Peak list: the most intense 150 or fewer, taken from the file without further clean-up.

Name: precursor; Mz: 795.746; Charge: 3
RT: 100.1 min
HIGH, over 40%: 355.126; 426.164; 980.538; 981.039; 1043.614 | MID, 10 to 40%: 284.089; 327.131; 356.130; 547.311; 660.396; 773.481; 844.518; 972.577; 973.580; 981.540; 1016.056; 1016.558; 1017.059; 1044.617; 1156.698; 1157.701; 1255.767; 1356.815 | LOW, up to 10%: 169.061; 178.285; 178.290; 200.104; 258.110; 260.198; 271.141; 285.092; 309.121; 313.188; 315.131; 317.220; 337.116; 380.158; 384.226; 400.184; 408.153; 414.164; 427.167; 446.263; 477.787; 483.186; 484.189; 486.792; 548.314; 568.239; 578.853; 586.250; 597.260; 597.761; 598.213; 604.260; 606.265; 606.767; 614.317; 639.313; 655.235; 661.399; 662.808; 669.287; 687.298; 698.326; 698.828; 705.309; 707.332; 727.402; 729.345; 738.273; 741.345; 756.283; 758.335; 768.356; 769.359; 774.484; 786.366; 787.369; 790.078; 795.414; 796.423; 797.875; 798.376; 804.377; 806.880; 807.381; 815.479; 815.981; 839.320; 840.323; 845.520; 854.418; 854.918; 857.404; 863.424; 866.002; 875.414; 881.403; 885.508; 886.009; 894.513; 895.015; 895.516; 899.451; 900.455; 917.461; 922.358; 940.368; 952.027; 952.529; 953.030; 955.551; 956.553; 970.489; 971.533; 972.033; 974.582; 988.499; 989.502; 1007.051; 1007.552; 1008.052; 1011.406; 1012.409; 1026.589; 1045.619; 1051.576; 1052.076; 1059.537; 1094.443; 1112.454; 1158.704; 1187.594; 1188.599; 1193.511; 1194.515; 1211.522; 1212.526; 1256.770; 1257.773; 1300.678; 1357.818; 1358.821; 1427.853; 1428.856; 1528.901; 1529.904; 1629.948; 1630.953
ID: AN(-17.03)DAAGDGTTTATVLAQAIITEGLK [0.75] / something else [0.25]
Precursor neutral mass: 2384.216 Da
Assignments: y2 +LK = 260.198, y3 +G = 317.220, y4 +E = 446.263, y5 +T = 547.311, y6 +I = 660.396, y7 +I = 773.481, y8 +A = 844.518, y9 +Q = 972.577, y9^2 = 486.792, y10 +A = 1043.614, y11 +L = 1156.698, y11^2 = 578.853, y12 +V = 1255.767, y13 +T = 1356.815, y14 +A = 1427.853, y15 +T = 1528.901, y16 +T = 1629.948, y16^2 = 815.479, y17^2 +T = 866.002, y18^2 +G = 894.513, y19^2 +D = 952.027, y20^2 +G = 980.538, y21^2 +A = 1016.056, y22^2 +A = 1051.576, b2 +AN(-17.03) = 169.061, b3 +D = 284.089, b4 +A = 355.126, b5 +A = 426.164, b6 +G = 483.186, b7 +D = 598.213, b8 +G = 655.235, b9 +T = 756.283, y9-NH3 = 955.551, y9-H2O^2 = 477.787, y10-NH3 = 1026.589, y18-H2O^2 = 885.508, y20-H2O^2 = 971.533, y20-NH3^2 = 972.033, y21-H2O^2 = 1007.051, b4-H2O = 337.116, b5-H2O = 408.153, b9-H2O = 738.273, b10-H2O = 839.320, b11-H2O = 940.368, b12-H2O = 1011.406, b13-H2O = 1112.454, b14-H2O = 1211.522, a4 = 327.131, internal-AQ = 200.104, internal-DAA = 258.110, internal-AQA = 271.141, internal-LAQ = 313.188, internal-DAAG = 315.131, internal-LAQA = 384.226, b3+i = 285.092, b4+i = 356.130, b5+i = 427.167, b6+i = 484.189, y5+i = 548.314, y6+i = 661.399, y7+i = 774.484, y16^2+i = 815.981, b10-H2O+i = 840.323, y8+i = 845.520, y18-H2O^2+i = 886.009, y18^2+i = 895.015, y18^2+2i = 895.516, y19^2+i = 952.529, y19^2+2i = 953.030, y9-NH3+i = 956.553, y9+i = 973.580, y9+2i = 974.582, y20^2+i = 981.039, y20^2+2i = 981.540, y21-H2O^2+i = 1007.552, y21-H2O^2+2i = 1008.052, b12-H2O+i = 1012.409, y21^2+i = 1016.558, y21^2+2i = 1017.059, y10+i = 1044.617, y10+2i = 1045.619, y22^2+i = 1052.076, y11+i = 1157.701, y11+2i = 1158.704, b14-H2O+i = 1212.526, y12+i = 1256.770, y12+2i = 1257.773, y13+i = 1357.818, y13+2i = 1358.821, y14+i = 1428.856, y15+i = 1529.904, y16+i = 1630.953

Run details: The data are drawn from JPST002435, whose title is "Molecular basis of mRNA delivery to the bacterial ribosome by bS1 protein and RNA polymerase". The sample was obtained from Escherichia coli. Sample conditions: fraction: peptide SEC fraction 7. Digestion: trypsin. These are HCD spectra acquired on Orbitrap Fusion Lumos.